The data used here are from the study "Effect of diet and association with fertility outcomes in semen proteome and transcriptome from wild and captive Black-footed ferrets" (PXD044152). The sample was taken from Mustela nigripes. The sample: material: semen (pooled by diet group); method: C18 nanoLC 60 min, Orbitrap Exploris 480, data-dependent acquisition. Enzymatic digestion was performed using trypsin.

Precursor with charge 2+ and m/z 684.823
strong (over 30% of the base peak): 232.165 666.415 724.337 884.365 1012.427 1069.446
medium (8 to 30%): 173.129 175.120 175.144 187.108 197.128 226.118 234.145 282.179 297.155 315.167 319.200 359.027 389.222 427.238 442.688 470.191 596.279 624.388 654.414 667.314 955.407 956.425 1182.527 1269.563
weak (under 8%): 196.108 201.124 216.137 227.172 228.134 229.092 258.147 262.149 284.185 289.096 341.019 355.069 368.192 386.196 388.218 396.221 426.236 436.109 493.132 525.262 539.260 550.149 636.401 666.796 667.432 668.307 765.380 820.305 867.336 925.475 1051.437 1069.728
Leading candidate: VSLGGAC[Carbamidomethyl]GAGGYGSR
P(correct): 99%
Modifications: carbamidomethylation on C7
Chemical formula: C55H89N19O20S
Source protein: Keratin, type II cytoskeletal 5 (KRT5, A0A8U0NAC8)
Residues: 48-62
Precursor neutral mass: 1367.631 Da
Residues whose order the peaks leave open: G11-G13
Interpreted peaks:
mz,ion
173.129,internal-SL-CO
175.120,y1
187.108,b2
201.124,internal-SL
228.134,internal-LGG
258.147,internal-SLG
262.149,y2
282.179,b3-H2O
289.096,internal-GAC[Carbamidomethyl]
315.167,internal-SLGG
396.221,b5-H2O
442.688,y9 2+
539.260,y5
596.279,y6
667.314,y7
724.337,y8
867.336,y9-NH3
884.365,y9
955.407,y10
1012.427,y11
1051.437,y12-H2O
1069.446,y12
1182.527,y13
1269.563,y14